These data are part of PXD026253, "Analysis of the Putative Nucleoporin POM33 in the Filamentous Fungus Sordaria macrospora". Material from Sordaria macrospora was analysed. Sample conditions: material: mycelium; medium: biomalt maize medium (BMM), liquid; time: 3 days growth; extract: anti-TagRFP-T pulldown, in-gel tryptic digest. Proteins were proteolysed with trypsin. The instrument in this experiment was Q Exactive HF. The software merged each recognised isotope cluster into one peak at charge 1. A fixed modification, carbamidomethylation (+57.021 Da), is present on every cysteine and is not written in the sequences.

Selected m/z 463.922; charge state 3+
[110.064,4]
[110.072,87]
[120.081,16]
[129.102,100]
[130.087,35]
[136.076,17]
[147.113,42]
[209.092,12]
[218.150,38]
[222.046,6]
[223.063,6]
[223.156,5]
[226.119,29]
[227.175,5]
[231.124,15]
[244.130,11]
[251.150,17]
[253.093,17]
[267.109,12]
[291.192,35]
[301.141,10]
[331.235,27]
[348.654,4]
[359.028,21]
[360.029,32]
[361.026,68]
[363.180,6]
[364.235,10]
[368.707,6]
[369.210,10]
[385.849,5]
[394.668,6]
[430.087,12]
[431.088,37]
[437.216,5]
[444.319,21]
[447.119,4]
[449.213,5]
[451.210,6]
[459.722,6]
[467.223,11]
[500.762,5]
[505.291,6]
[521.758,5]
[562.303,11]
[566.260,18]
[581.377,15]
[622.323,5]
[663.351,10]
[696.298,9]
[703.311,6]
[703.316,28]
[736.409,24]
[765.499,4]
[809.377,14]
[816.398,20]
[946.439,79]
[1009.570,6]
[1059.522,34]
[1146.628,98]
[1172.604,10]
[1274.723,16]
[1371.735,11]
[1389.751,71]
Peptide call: DKHDEALHILAK (secure)
Modifications: none; Theoretical neutral mass: 1388.7412 Da; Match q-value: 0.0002; Protein: Major facilitator superfamily (MFS) profile domain-containing protein (SMACR_08038, A0A8S8ZRH2); Location: 232-243; Protein's organism: Sordaria macrospora
Interpreted peaks: 110.072 [H immonium]; 129.102 [y1-H2O]; 130.087 [y1-NH3]; 147.113 [y1]; 218.150 [y2]; 223.156 [int. LH-CO]; 226.119 [b2-H2O]; 227.175 [int. IL]; 244.130 [b2]; 251.150 [int. LH]; 253.093 [int. HD]; 291.192 [y5++]; 331.235 [y3]; 348.654 [b6++]; 363.180 [b3-H2O]; 364.235 [int. LHI]; 444.319 [y4]; 505.291 [y9++]; 581.377 [y5]; 622.323 [b11++]; 696.298 [b6]; 765.499 [y7]; 809.377 [b7]; 946.439 [b8]; 1009.570 [y9]; 1059.522 [b9]; 1146.628 [y10]; 1172.604 [b10]; 1274.723 [y11]; 1389.751 [precursor]